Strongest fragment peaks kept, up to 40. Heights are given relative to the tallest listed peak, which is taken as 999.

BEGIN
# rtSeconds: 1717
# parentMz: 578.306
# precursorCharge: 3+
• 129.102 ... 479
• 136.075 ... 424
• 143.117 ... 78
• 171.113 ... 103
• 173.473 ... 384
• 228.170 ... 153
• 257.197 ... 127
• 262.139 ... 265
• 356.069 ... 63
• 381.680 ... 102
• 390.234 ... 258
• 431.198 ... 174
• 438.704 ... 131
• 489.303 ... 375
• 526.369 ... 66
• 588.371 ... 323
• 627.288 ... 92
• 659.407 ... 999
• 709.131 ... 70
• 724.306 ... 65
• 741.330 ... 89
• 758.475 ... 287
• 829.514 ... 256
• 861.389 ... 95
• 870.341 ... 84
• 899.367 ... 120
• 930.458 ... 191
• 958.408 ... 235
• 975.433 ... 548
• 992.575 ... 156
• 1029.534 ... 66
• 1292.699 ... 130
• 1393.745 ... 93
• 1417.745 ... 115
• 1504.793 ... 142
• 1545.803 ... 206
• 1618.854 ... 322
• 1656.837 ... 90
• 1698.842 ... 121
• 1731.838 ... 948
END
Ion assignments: y2+ +KD (262.139), y3+ +K (390.234), y4+ +V (489.303), y5+ +V (588.371), y6+ +A (659.407), y7+ +V (758.475), y8+ +A (829.514), y9+ +Y (992.575), y11+ +HY (1292.699), y12+ +T (1393.745), y14+ +PQ (1618.854), b6+ (741.330), b8+ +YA (975.433), b6-NH3+ (724.306), b8-NH3+ (958.408), internal AV-CO (143.117), internal AV (171.113), internal VK (228.170), internal KK (257.197), internal PQTHY (627.288), Y immonium (136.075)
Top hit: NPQTHYYAVAVVKKD (high, 99%)
Mods: none; Matched intensity: 60%; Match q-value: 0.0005; Source protein: Serotransferrin (TF, Q29443); Position in protein: 108-122

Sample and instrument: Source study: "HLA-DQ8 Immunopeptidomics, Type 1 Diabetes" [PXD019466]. Source species: Homo sapiens. Recorded for this sample: material: B lymphoblastoid cells (EBV-transformed), HLA-DQ8 immunopurified peptides; extract: anti-HLA-DQ immunoaffinity, acid elution. Digestion: none; peptides measured without protease treatment. The data come from Orbitrap Fusion.